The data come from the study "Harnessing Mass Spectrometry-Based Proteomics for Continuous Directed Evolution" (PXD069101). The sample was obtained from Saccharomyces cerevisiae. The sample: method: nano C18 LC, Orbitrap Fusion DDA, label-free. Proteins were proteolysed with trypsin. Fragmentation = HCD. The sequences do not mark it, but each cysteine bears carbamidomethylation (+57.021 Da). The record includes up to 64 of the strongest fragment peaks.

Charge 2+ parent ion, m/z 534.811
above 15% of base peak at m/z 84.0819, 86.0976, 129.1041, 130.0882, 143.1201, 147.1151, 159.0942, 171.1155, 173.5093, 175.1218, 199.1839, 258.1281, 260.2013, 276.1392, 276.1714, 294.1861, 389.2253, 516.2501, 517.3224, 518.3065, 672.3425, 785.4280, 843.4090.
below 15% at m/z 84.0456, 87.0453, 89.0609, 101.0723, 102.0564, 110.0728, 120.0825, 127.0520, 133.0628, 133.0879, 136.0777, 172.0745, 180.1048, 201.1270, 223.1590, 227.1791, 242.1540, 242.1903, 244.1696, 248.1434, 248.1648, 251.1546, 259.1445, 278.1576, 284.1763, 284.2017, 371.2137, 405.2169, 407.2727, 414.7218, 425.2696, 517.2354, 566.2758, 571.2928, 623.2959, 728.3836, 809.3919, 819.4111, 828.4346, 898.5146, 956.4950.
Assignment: AVILTGETHK, very strong
Formula: C47H81N13O15
Calculated mass: 1067.5975 Da
Backbone bonds with an ion: 6 of 9
From protein: Putative nitroreductase HBN1 (HBN1, Q96VH4)
Position in protein: 55-64
Measured neutral mass: 1067.607 Da
Order taken from the database: A1-V2, G6-T8
Assignments:
ion	m/z
Imm-E-H2O	84.0456
Imm-K-NH3	84.0819
Imm-L/I	86.0976
Imm-E	102.0564
Imm-H	110.0728
y1-H2O	129.1041
y1-NH3	130.0882
a2	143.1201
y1	147.1151
b2	171.1155
y2	284.1763
b3	284.2017
y5	571.2928
y6	672.3425
y7	785.4280
y8	898.5146